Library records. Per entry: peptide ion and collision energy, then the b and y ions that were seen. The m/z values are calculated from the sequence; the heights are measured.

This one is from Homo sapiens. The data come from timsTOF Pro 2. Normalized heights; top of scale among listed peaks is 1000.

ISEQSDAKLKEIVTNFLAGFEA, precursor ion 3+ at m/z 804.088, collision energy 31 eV
m/z 366.1660, intensità 270 <y3>
m/z 423.1874, intensità 270 <y4>
m/z 458.2245, intensità 551 <b4>
m/z 494.2245, intensità 112 <y5>
m/z 660.2835, intensità 124 <b6>
m/z 671.8643, intensità 596 <b12++>
m/z 731.3206, intensità 337 <b7>
m/z 902.4780, intensità 1000 <b16++>
m/z 959.0200, intensità 146 <b17++>
m/z 972.4996, intensità 247 <b9>
m/z 1023.0493, intensità 584 <b19++>
m/z 1041.0493, intensità 708 <y19++>
m/z 1096.5835, intensità 236 <b20++>

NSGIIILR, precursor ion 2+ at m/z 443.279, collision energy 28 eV
m/z 372.1878, intensità 936 <b4>
m/z 401.2871, intensità 489 <y3>
m/z 514.3712, intensità 979 <y4>
m/z 627.4552, intensità 1000 <y5>
m/z 684.4767, intensità 234 <y6>

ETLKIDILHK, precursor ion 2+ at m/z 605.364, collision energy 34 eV
m/z 231.0975, intensità 901 <b2>
m/z 284.1717, intensità 676 <y2>
m/z 397.2558, intensità 563 <y3>
m/z 472.2766, intensità 465 <b4>
m/z 510.3398, intensità 972 <y4>
m/z 585.3607, intensità 845 <b5>
m/z 625.3668, intensità 1000 <y5>
m/z 700.3876, intensità 521 <b6>
m/z 738.4509, intensità 662 <y6>
m/z 813.4716, intensità 394 <b7>
m/z 866.5458, intensità 662 <y7>
m/z 926.5557, intensità 324 <b8>
m/z 1063.6146, intensità 310 <b9>

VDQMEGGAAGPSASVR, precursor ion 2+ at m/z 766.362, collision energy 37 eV
m/z 274.1874, intensità 96 <y2>
m/z 343.1612, intensità 1000 <b3>
m/z 361.2194, intensità 174 <y3>
m/z 432.2565, intensità 215 <y4>
m/z 474.2017, intensità 222 <b4>
m/z 519.2885, intensità 144 <y5>
m/z 603.2443, intensità 207 <b5>
m/z 616.3413, intensità 189 <y6>
m/z 660.2657, intensità 182 <b6>
m/z 673.3628, intensità 629 <y7>
m/z 717.2872, intensità 182 <b7>
m/z 744.3999, intensità 589 <y8>
m/z 788.3243, intensità 93 <b8>
m/z 815.4370, intensità 241 <y9>
m/z 859.3615, intensità 78 <b9>
m/z 872.4584, intensità 167 <y10>
m/z 916.3829, intensità 37 <b10>
m/z 929.4799, intensità 522 <y11>
m/z 1058.5225, intensità 533 <y12>
m/z 1171.5048, intensità 41 <b13>
m/z 1189.5630, intensità 107 <y13>
m/z 1317.6216, intensità 44 <y14>

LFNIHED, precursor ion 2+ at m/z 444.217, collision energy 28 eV
m/z 263.0874, intensità 495 <y2>
m/z 400.1463, intensità 1000 <y3>
m/z 513.2303, intensità 97 <y4>
m/z 625.3456, intensità 107 <b5>
m/z 627.2733, intensità 214 <y5>
m/z 774.3417, intensità 447 <y6>

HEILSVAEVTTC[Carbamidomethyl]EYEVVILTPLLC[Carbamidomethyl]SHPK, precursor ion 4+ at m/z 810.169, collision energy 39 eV
m/z 267.1088, intensità 787 <b2>
m/z 375.7109, intensità 748 <b7++>
m/z 380.1928, intensità 97 <b3>
m/z 381.2245, intensità 456 <y3>
m/z 440.2322, intensità 388 <b8++>
m/z 468.2565, intensità 252 <y4>
m/z 476.2577, intensità 417 <y8++>
m/z 489.7664, intensità 233 <b9++>
m/z 493.2769, intensità 728 <b4>
m/z 526.7815, intensità 214 <y9++>
m/z 540.2902, intensità 1000 <b10++>
m/z 580.3090, intensità 233 <b5>
m/z 628.2872, intensità 223 <y5>
m/z 639.8655, intensità 757 <y11++>
m/z 679.3774, intensità 650 <b6>
m/z 689.3998, intensità 553 <y12++>
m/z 741.3712, intensità 204 <y6>
m/z 750.4145, intensità 573 <b7>
m/z 879.4570, intensità 534 <b8>
m/z 930.9379, intensità 243 <b16++>
m/z 951.5081, intensità 466 <y8>
m/z 978.5255, intensità 612 <b9>
m/z 1029.5236, intensità 350 <y17++>
m/z 1037.0140, intensità 107 <b18++>
m/z 1052.5558, intensità 262 <y9>
m/z 1079.5731, intensità 107 <b10>
m/z 1080.0474, intensità 204 <y18++>
m/z 1130.5713, intensità 252 <y19++>
m/z 1165.6398, intensità 543 <y10>
m/z 1180.1055, intensità 252 <y20++>
m/z 1278.7239, intensità 126 <y11>
m/z 1377.7922, intensità 437 <y12>
m/z 1469.6941, intensità 524 <b13>
m/z 1476.8607, intensità 350 <y13>
m/z 1605.9033, intensità 194 <y14>

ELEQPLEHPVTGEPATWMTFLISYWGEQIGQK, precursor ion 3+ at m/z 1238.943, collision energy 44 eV
m/z 332.1928, intensità 314 <y3>
m/z 445.2769, intensità 628 <y4>
m/z 573.3355, intensità 971 <y5>
m/z 654.8328, intensità 571 <y11++>
m/z 759.3995, intensità 671 <y7>
m/z 839.4146, intensità 1000 <b7>
m/z 945.4789, intensità 757 <y8>
m/z 1023.4855, intensità 757 <b18++>
m/z 1108.5422, intensità 343 <y9>
m/z 1147.5436, intensità 428 <b20++>
m/z 1195.5742, intensità 657 <y10>
m/z 1204.0856, intensità 371 <b21++>
m/z 1260.6276, intensità 529 <b22++>
m/z 1272.1174, intensità 157 <y22++>
m/z 1304.1437, intensità 671 <b23++>
m/z 1308.6583, intensità 743 <y11>
m/z 1385.6753, intensità 143 <b24++>
m/z 1421.7423, intensità 529 <y12>
m/z 1459.7063, intensità 400 <b13>
m/z 1478.7150, intensità 157 <b25++>

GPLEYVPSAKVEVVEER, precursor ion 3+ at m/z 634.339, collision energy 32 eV
m/z 532.2725, intensità 256 <y4>
m/z 573.3117, intensità 256 <y10++>
m/z 621.8381, intensità 721 <y11++>
m/z 631.3409, intensità 279 <y5>
m/z 671.3723, intensità 488 <y12++>
m/z 752.9039, intensità 1000 <y13++>
m/z 760.3835, intensità 954 <y6>
m/z 817.4252, intensità 582 <y14++>
m/z 859.4520, intensità 256 <y7>
m/z 873.9673, intensità 256 <y15++>
m/z 1242.6688, intensità 233 <y11>

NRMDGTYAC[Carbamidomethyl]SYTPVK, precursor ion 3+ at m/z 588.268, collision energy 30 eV
m/z 246.1812, intensità 541 <y2>
m/z 259.1130, intensità 729 <b4++>
m/z 271.1513, intensità 129 <b2>
m/z 343.2340, intensità 953 <y3>
m/z 402.1918, intensità 271 <b3>
m/z 444.2816, intensità 482 <y4>
m/z 517.2188, intensità 953 <b4>
m/z 574.2402, intensità 353 <b5>
m/z 607.3450, intensità 318 <y5>
m/z 675.2879, intensità 906 <b6>
m/z 694.3770, intensità 435 <y6>
m/z 746.8260, intensità 612 <y13++>
m/z 838.3512, intensità 541 <b7>
m/z 854.4077, intensità 271 <y7>
m/z 909.3883, intensità 471 <b8>
m/z 925.4448, intensità 1000 <y8>
m/z 1088.5081, intensità 247 <y9>

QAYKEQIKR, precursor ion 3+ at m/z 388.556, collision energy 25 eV
m/z 303.2139, intensità 634 <y2>
m/z 401.2507, intensità 1000 <y6++>
m/z 416.2980, intensità 648 <y3>
m/z 482.7823, intensità 972 <y7++>
m/z 491.2613, intensità 324 <b4>
m/z 544.3566, intensità 704 <y4>
m/z 673.3992, intensità 732 <y5>
m/z 801.4941, intensità 690 <y6>

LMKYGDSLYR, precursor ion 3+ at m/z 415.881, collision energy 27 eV
m/z 245.1318, intensità 291 <b2>
m/z 451.2664, intensità 430 <y3>
m/z 653.3253, intensità 267 <y5>
m/z 710.3468, intensità 1000 <y6>
m/z 873.4101, intensità 640 <y7>
m/z 1001.5051, intensità 430 <y8>

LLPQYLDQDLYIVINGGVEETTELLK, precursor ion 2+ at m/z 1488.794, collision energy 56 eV
m/z 603.3712, intensità 244 <y5>
m/z 728.4341, intensità 578 <b6>
m/z 843.4611, intensità 489 <b7>
m/z 1175.6154, intensità 1000 <y11>
m/z 1199.6306, intensità 511 <b10>
m/z 1289.6583, intensità 711 <y12>
m/z 1501.8108, intensità 444 <y14>
m/z 1574.8464, intensità 222 <b13>

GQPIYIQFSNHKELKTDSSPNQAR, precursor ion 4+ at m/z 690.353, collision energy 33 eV
m/z 374.2146, intensità 314 <y3>
m/z 585.3104, intensità 414 <y5>
m/z 608.8177, intensità 486 <y11++>
m/z 759.3744, intensità 614 <y7>
m/z 874.4013, intensità 1000 <y8>
m/z 906.4534, intensità 571 <y16++>
m/z 975.4490, intensità 143 <y9>
m/z 979.9875, intensità 171 <y17++>
m/z 1044.0168, intensità 800 <y18++>
m/z 1100.5588, intensità 514 <y19++>